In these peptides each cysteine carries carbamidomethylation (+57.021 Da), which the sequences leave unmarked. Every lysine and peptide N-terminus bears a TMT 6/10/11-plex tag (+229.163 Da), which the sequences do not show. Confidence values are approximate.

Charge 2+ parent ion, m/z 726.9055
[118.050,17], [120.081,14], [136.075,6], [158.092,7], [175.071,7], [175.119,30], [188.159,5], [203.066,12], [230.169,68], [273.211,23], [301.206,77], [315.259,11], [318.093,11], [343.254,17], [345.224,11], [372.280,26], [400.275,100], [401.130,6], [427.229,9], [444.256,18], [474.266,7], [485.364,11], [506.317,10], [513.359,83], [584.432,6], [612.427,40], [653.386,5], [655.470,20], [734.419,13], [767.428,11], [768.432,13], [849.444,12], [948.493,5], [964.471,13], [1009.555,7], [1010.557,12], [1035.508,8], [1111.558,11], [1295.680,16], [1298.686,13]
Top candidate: LYFNLEPTAR 99%
PTMs: only the fixed ones
Calculated mass: 1451.7976 Da
Error: -0.8 ppm
Share of listed intensity explained: 27%
Bond coverage: 6 of 9
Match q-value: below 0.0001
Organism: Drosophila melanogaster
Marked peaks: 175.119 is y1, 444.256 is y4, 343.254 is b1, 506.317 is b2, 653.386 is b3, 767.428 is b4, 1009.555 is b6, 158.092 is y1-17, 427.229 is y4-17, 315.259 is a1, 120.081 is Imm-F, 136.075 is Imm-Y, 230.169 is cleaved tag

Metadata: Sample origin: Drosophila melanogaster. Digestion enzyme: trypsin. The measurements used Orbitrap Fusion as the mass spectrometer and HCD for fragmentation.